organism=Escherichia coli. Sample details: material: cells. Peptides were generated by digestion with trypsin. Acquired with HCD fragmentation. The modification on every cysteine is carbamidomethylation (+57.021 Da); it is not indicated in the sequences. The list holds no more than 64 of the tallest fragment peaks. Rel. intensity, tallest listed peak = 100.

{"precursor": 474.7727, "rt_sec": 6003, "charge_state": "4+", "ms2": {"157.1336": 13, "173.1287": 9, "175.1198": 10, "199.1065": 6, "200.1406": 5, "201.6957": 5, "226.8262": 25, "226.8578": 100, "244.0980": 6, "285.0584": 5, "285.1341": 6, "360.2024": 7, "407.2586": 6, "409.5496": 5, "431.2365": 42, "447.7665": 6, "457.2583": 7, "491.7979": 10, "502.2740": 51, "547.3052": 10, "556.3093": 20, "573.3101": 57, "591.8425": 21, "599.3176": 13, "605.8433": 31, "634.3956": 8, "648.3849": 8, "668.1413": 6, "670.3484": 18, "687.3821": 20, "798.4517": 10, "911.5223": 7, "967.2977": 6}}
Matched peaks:
  175.12 y1
  360.20 y3
  431.24 y4
  502.27 y5
  573.31 y6
  599.32 b5
  670.35 b6
  798.45 b7
  911.52 b8
  556.31 b10²⁺
  605.84 b11²⁺
  547.31 b10-H2O²⁺
  200.14 int. AK
Rank 1: RAELEAKLAEVLAAANAR
Probability: 99%
Modifications: none | Molecular formula: C81H142N26O26 | Monoisotopic mass: 1895.0589 Da | Share of listed intensity explained: 51% | Bond coverage: 11 of 17 | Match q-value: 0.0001 | Source protein: Large ribosomal subunit protein bL9 (rplI, P0A7R3) | Location: 51-68 | Organism: Escherichia coli | Neutral mass: 1895.062 Da | Order not fixed by the main ion series: R1-E5, A9-E10, N16-A17